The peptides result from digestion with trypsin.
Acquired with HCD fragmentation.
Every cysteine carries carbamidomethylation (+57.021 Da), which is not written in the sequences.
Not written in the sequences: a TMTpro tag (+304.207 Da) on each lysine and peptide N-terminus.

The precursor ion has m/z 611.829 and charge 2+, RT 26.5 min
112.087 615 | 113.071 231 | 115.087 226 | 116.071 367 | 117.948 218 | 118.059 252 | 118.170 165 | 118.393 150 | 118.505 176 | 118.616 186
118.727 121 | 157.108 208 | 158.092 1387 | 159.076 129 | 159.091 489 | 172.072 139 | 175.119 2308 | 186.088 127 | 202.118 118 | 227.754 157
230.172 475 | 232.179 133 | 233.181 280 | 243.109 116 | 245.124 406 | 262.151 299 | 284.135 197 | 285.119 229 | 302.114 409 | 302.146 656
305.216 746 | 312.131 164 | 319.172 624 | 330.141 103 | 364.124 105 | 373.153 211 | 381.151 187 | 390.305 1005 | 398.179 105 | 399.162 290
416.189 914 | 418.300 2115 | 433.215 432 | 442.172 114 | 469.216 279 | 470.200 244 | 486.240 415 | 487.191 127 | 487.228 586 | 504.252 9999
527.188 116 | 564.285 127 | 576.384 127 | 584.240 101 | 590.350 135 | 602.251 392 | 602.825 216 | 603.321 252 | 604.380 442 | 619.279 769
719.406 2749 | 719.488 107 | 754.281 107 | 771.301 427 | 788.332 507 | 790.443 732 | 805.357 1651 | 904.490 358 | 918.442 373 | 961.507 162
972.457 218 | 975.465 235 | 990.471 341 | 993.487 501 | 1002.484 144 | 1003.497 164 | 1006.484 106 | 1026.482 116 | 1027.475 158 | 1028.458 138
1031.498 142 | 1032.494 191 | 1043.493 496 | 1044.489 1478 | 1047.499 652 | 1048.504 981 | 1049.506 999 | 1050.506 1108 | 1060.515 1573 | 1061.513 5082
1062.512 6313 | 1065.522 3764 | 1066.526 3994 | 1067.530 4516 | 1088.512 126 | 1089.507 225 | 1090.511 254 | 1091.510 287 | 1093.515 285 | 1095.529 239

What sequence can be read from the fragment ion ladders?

Precursor neutral mass is 1221.643 Da (m/z 611.829, charge state 2+).

y-ion series, C-terminus onward, starting at 19.018 (water plus a proton):
y1 175.119: +156.101 = R
y2 262.151: +87.032 = S
y3 319.172: +57.021 = G
y4 433.215: +114.043 = N
y5 504.252: +71.037 = A
y6 619.279: +115.027 = D
y7 805.357: +186.078 = W
Difference between MH+ and the last y ion: 417.29 = L/I with the terminal +304.21

Reading from the N-terminal end, the b series starts at a proton (1.007):
b1 418.300: +417.293 = L/I with the terminal +304.21
b2 604.380: +186.080 = W
b3 719.406: +115.026 = D
b4 790.443: +71.037 = A
b5 904.490: +114.047 = N
b6 961.507: +57.017 = G
From the last b ion to the whole peptide (MH+, less water): 243.13 = possibly R + S

Matched to IWDANGSR, 1221.643 Da calc. The masses do not tell L from I, so that choice is not read from the ladders.

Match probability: 99%
Annotation:
- 112.087: imm. R-NH3
- 157.108: y1-H2O
- 158.092: y1-NH3
- 159.091: imm. W
- 172.072: int NG
- 175.119: y1
- 186.088: int AN
- 243.109: int ANG
- 245.124: y2-NH3
- 262.151: y2
- 302.114: int WD
- 302.146: y3-NH3
- 305.216: whole tag
- 319.172: y3
- 330.141: int ANGS
- 373.153: int WDA
- 390.305: a1
- 416.189: y4-NH3
- 418.300: b1
- 433.215: y4
- 486.240: y5-H2O
- 487.191: int WDAN
- 487.228: y5-NH3
- 504.252: y5
- 576.384: a2
- 602.251: y6-NH3
- 602.825: p-H2O++
- 603.321: p-NH3++
- 604.380: b2
- 619.279: y6
- 719.406: b3
- 788.332: y7-NH3
- 790.443: b4
- 805.357: y7
- 904.490: b5
- 961.507: b6